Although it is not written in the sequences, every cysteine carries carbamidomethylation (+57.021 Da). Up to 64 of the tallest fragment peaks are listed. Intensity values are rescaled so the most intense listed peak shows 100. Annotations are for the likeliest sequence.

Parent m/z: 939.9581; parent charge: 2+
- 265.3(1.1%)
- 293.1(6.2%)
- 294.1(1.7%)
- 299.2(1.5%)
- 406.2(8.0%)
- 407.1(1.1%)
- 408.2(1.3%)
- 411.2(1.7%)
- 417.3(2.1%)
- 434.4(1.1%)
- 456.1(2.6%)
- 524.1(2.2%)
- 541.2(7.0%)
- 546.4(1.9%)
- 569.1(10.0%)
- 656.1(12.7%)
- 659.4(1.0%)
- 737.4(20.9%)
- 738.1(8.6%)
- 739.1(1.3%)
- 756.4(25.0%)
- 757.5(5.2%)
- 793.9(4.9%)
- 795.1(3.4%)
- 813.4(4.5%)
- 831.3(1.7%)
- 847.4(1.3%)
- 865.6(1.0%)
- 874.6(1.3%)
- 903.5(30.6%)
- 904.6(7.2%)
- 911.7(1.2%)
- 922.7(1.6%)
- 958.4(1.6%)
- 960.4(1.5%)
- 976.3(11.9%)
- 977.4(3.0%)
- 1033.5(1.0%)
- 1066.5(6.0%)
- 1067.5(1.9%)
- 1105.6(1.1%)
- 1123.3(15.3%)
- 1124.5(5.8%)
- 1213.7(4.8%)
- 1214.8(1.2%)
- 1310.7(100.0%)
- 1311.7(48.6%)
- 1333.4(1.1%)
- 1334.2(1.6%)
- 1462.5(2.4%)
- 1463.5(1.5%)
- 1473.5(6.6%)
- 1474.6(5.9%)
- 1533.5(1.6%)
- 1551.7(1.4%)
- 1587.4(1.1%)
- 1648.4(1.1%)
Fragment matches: [(417.3, "y4"), (756.4, "y7"), (903.5, "y8"), (1066.5, "y9"), (1213.7, "y10"), (1310.7, "y11"), (656.1, "y11 2+"), (1473.5, "y12"), (737.4, "y12 2+"), (793.9, "y13 2+"), (293.1, "b2"), (406.2, "b3"), (569.1, "b4"), (813.4, "b6"), (976.3, "b7"), (1123.3, "b8"), (1462.5, "b11"), (541.2, "a4"), (407.1, "b3 iso1"), (757.5, "y7 iso1"), (904.6, "y8 iso1"), (977.4, "b7 iso1"), (1067.5, "y9 iso1"), (1124.5, "b8 iso1"), (1214.8, "y10 iso1"), (1311.7, "y11 iso1"), (1463.5, "b11 iso1"), (1474.6, "y12 iso1")]
Proposed peptide: YEIYPFYFPLEANGR
P(correct): 99%
Modifications: none
Chemical formula: C92H123N19O24
Species: Oryza sativa
Order not shown by the fragments: Y1-E2, P9-E11, A12-R15

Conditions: organism=Oryza sativa. Sample conditions: material: undifferentiated cultured cells; extract: tryptic digest. The digestion used trypsin. Spectra were acquired on LTQ Orbitrap. The fragment scans are low resolution (about ±0.5 m/z).